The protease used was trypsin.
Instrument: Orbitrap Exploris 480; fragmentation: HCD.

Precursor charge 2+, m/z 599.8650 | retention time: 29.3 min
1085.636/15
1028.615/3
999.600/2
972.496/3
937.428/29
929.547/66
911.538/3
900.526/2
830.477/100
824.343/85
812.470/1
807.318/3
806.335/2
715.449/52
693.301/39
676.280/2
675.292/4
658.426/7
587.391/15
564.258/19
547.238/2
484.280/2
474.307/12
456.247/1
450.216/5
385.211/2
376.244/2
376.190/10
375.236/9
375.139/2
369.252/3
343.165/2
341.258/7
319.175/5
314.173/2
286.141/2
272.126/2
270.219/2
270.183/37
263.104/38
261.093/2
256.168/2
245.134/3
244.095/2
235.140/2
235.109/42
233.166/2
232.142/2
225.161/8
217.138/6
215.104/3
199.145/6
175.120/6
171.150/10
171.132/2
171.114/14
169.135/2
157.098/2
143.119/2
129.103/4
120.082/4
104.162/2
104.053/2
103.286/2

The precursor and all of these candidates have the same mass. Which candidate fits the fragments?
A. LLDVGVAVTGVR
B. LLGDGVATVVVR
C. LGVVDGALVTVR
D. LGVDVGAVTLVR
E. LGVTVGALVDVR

Answer C: LGVVDGALVTVR. For the b and y ions, the match counts are 2 for A, 3 for B, 14 for C, 11 for D and 6 for E.

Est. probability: 0.99
Ions assigned: 175.120 = y1, 375.236 = y3, 474.307 = y4, 587.391 = y5, 658.426 = y6, 715.449 = y7, 830.477 = y8, 929.547 = y9, 1028.615 = y10, 1085.636 = y11, 171.114 = b2, 270.183 = b3, 369.252 = b4, 484.280 = b5, 812.470 = y8-18, 911.538 = y9-18, 143.119 = a2, 341.258 = a4, 129.103 = int. GV-28, 157.098 = int. GV, 171.150 = int. VV-28, 199.145 = int. VV, 215.104 = int. VD, 244.095 = int. DGA, 256.168 = int. GVV, 272.126 = int. VDG, 314.173 = int. VVD, 343.165 = int. VDGA
Likely also present: DFIMENMSGR, 2+, precursor 600.27. Ions: 232.142 = y2, 263.104 = b2, 319.175 = y3, 376.190 = b3, 450.216 = y4, 564.258 = y5, 693.301 = y6, 824.343 = y7, 937.428 = y8